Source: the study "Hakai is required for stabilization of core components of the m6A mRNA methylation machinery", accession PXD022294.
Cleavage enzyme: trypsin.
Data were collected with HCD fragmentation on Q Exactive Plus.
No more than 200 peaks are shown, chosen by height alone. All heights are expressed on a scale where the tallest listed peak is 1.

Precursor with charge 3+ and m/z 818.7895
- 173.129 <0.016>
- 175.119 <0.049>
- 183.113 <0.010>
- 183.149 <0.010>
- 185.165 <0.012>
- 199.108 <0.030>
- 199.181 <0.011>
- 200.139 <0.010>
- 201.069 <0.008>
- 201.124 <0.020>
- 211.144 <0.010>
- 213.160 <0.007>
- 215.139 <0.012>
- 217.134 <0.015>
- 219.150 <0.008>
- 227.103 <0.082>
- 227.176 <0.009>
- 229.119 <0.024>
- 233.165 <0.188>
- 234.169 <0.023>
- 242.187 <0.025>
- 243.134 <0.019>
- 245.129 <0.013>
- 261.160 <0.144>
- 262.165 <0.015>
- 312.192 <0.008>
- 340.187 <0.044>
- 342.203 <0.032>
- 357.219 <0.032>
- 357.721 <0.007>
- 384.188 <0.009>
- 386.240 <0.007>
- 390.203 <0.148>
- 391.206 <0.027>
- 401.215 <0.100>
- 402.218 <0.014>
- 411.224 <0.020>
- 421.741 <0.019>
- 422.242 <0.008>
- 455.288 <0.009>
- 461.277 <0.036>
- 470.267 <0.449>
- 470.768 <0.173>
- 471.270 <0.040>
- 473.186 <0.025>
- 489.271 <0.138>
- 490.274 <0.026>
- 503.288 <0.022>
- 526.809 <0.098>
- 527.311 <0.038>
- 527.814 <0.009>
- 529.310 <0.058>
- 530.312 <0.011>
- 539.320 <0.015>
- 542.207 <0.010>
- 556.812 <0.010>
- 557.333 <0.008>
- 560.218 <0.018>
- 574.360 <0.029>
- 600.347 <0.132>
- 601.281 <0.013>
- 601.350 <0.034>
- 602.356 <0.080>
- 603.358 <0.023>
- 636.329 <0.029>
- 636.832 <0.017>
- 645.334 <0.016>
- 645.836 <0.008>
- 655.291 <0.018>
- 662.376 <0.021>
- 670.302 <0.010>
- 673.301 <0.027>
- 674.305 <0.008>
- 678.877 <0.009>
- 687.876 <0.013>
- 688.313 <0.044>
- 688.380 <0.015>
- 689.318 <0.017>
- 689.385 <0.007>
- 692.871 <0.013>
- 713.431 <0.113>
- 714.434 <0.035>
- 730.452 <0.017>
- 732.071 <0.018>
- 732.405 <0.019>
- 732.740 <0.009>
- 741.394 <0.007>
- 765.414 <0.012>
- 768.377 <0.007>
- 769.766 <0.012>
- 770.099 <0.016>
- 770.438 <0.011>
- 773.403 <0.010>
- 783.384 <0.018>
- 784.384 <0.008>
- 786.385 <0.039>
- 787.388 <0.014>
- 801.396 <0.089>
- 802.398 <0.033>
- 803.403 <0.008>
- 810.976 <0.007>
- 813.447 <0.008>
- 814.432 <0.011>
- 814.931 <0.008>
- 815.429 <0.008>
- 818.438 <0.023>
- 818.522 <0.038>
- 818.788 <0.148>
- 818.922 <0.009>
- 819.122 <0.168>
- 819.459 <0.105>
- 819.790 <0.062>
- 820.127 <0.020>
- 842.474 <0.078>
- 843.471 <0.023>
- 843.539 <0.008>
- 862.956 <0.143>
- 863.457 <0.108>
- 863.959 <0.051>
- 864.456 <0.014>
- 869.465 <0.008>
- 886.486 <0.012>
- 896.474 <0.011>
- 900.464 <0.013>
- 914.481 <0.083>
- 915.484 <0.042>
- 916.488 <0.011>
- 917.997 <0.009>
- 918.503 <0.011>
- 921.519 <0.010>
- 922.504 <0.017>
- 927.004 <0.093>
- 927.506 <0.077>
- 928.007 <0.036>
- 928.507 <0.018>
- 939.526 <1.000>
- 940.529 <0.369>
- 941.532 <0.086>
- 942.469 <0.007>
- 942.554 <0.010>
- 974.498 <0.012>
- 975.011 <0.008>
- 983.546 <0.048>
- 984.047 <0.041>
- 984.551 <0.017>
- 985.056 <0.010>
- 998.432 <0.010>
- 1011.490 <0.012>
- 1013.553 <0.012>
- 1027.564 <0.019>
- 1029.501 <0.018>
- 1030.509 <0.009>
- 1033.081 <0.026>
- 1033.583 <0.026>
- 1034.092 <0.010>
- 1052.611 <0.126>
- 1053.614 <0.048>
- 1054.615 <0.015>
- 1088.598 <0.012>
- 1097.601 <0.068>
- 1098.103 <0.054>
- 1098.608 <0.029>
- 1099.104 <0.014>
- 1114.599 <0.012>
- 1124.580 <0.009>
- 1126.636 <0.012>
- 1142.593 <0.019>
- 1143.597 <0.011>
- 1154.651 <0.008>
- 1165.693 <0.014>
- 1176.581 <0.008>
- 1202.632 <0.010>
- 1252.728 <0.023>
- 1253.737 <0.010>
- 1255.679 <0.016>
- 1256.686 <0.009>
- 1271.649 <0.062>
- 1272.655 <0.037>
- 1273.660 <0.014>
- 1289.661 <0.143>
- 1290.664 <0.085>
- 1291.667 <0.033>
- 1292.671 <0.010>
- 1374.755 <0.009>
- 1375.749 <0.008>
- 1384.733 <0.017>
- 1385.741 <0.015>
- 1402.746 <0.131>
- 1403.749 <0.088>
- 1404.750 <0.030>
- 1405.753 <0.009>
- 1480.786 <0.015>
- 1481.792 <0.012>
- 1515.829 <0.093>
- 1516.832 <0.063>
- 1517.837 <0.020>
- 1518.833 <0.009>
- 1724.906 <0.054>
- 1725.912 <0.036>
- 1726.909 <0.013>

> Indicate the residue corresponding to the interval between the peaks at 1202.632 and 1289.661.
Between the peaks lies a gap of 87.029, matching serine (S), for which the residue mass is 87.032.

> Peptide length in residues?
20 residues long.

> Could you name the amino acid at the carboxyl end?
Residue: arginine (R).

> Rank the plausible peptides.
#1 FLEVIKPFC[Nethylmaleimide]SILPEIAKPER (99%)

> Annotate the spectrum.
ion	m/z
y1	175.119
y3	401.215
y4	529.310
y5	600.347
y6	713.431
y6++	357.219
y7	842.474
y7++	421.741
y8	939.526
y8++	470.267
y9	1052.611
y9++	526.809
y10	1165.693
y11	1252.728
y12	1480.786
y13++	814.432
y14	1724.906
y14++	862.956
y15++	927.004
y16++	983.546
y17++	1033.081
y18++	1097.601
y18+++	732.071
y19+++	769.766
b2	261.160
b3	390.203
b4	489.271
b5	602.356
b6	730.452
b9	1202.632
b10	1289.661
b10++	645.334
b11	1402.746
b12	1515.829
y3-NH3	384.188
y8-H2O	921.519
y8-NH3	922.504
y15-H2O++	917.997
y18-H2O++	1088.598
b10-H2O	1271.649
b10-H2O++	636.329
b11-H2O	1384.733
b11-H2O++	692.871
a2	233.165
a4	461.277
a5	574.360
a11	1374.755
precursor+++	818.788
SI-CO internal	173.129
SI-H2O internal	183.113
LP-CO internal	183.149
VI-CO internal	185.165
PE-CO internal	199.108
IL-CO internal	199.181
AK internal	200.139
SI internal	201.124
LP internal	211.144
VI internal	213.160
LE-CO internal	215.139
PF-CO internal	217.134
PE internal	227.103
IL internal	227.176
EV internal	229.119
IK internal	242.187
LE internal	243.134
PF internal	245.129
LPE internal	340.187
LEV internal	342.203
PEIA internal	411.224
LEVI internal	455.288
PFC[Nethylmaleimide] internal	473.186
PEIAK internal	539.320
PFC[Nethylmaleimide]S internal	560.218
KPFC[Nethylmaleimide] internal	601.281
PFC[Nethylmaleimide]SI internal	673.301
PFC[Nethylmaleimide]SIL internal	786.385
a2 isotope	234.169
b2 isotope	262.165
y6++ isotope	357.721
b3 isotope	391.206
y3 isotope	402.218
y7++ isotope	422.242
y8++ isotope	470.768
y8++ 2nd isotope	471.270
b4 isotope	490.274
y9++ isotope	527.311
y9++ 2nd isotope	527.814
y4 isotope	530.312
y5 isotope	601.350
b5 isotope	603.358
b10-H2O++ isotope	636.832
b10++ isotope	645.836
PFC[Nethylmaleimide]SI internal isotope	674.305
y6 isotope	714.434
y18+++ isotope	732.405
y18+++ 2nd isotope	732.740
y19+++ isotope	770.099
y19+++ 2nd isotope	770.438
PFC[Nethylmaleimide]SIL internal isotope	787.388
y13++ isotope	814.931
y13++ 2nd isotope	815.429
precursor+++ isotope	819.122
precursor+++ 2nd isotope	819.459
precursor+++ 3rd isotope	819.790
y7 isotope	843.471
y14++ isotope	863.457
y14++ 2nd isotope	863.959
y14++ 3rd isotope	864.456
y15-H2O++ isotope	918.503
y15++ isotope	927.506
y15++ 2nd isotope	928.007
y15++ 3rd isotope	928.507
y8 isotope	940.529
y8 2nd isotope	941.532
y16++ isotope	984.047
y16++ 2nd isotope	984.551
y16++ 3rd isotope	985.056
y17++ isotope	1033.583
y17++ 2nd isotope	1034.092
y9 isotope	1053.614
y9 2nd isotope	1054.615
y18++ isotope	1098.103
y18++ 2nd isotope	1098.608
y18++ 3rd isotope	1099.104
y11 isotope	1253.737
b10-H2O isotope	1272.655
b10-H2O 2nd isotope	1273.660
b10 isotope	1290.664
b10 2nd isotope	1291.667
b10 3rd isotope	1292.671
a11 isotope	1375.749
b11-H2O isotope	1385.741
b11 isotope	1403.749
b11 2nd isotope	1404.750
b11 3rd isotope	1405.753
y12 isotope	1481.792
b12 isotope	1516.832
b12 2nd isotope	1517.837
b12 3rd isotope	1518.833
y14 isotope	1725.912
y14 2nd isotope	1726.909